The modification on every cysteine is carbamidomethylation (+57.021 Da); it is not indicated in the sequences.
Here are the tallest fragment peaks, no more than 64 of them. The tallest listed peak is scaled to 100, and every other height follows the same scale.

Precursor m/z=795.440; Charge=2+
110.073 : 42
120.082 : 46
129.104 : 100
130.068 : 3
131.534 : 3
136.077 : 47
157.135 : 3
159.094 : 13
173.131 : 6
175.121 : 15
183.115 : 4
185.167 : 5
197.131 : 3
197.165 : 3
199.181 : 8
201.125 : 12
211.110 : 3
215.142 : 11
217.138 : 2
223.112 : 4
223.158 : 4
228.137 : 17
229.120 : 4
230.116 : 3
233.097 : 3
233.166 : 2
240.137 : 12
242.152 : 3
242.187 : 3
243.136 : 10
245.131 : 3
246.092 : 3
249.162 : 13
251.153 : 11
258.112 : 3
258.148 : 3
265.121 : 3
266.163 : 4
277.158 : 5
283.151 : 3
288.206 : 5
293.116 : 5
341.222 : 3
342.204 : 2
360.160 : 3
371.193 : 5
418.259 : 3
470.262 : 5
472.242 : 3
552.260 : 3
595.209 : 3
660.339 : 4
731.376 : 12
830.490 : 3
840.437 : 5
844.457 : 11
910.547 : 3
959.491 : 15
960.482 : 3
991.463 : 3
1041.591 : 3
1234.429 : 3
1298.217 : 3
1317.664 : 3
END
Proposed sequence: no reliable match
Measured neutral mass: 1588.865 Da

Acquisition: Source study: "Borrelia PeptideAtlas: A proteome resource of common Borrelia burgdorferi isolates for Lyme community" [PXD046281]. Sample origin: Borreliella burgdorferi. Recorded for this sample: strain: B31; time: stationary phase; method: Q Exactive.